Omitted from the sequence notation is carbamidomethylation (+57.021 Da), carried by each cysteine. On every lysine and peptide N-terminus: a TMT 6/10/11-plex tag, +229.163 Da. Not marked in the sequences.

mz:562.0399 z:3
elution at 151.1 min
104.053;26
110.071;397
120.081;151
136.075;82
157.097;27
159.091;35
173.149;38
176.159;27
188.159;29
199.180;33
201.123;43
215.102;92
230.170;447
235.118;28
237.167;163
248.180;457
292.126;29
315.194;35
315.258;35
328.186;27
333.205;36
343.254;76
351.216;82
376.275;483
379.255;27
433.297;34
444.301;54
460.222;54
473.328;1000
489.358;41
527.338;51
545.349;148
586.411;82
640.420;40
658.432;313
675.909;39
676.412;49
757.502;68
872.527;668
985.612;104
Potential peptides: {"LTTLVDLLLPK": 0.99}
Modifications: only the fixed ones; Elemental formula: C74[13C]8H144N14[15N]2O20; Calculated mass: 1683.0952 Da; Mass error: +1.6 ppm; Bond coverage: 10 of 10; Protein: Signal transducer and activator of transcription 2 (Stat2, Q9WVL2); Location: 223-233; Neutral mass: 1683.098 Da
Annotated peaks:
104.053;26 (?)
110.071;397 (?)
120.081;151 (?)
136.075;82 (?)
157.097;27 (?)
159.091;35 (?)
173.149;38 (?)
176.159;27 (?)
188.159;29 (?)
199.180;33 (?)
201.123;43 (?)
215.102;92 (internal VD)
230.170;447 (whole tag)
235.118;28 (?)
237.167;163 (y2^2)
248.180;457 (?)
292.126;29 (?)
315.194;35 (?)
315.258;35 (a1)
328.186;27 (internal LVD)
333.205;36 (?)
343.254;76 (b1)
351.216;82 (?)
376.275;483 (y1)
379.255;27 (?)
433.297;34 (?)
444.301;54 (b2)
460.222;54 (?)
473.328;1000 (y2)
489.358;41 (?)
527.338;51 (b3-18)
545.349;148 (b3)
586.411;82 (y3)
640.420;40 (b4-18)
658.432;313 (b4)
675.909;39 (?)
676.412;49 (?)
757.502;68 (b5)
872.527;668 (b6)
985.612;104 (b7)

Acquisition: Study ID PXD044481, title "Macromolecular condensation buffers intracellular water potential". Derived from Mus musculus. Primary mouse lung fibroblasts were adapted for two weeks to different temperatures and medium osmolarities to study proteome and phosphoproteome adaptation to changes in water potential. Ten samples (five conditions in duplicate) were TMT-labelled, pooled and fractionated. Lysis in urea, Lys-C/trypsin digestion, TMT10plex labelling, pooled, basic pH reverse-phase fractionation into 18 fractions, nanoLC-MS/MS on Q Exactive Plus, data-dependent acquisition. Sample conditions: material: primary lung fibroblasts; tmt channels: control, hypoosmotic, hyperosmotic, low temperature, high temperature (duplicates) mixed in one run. Peptides were produced with trypsin as the protease. Note that fragmentation was by HCD.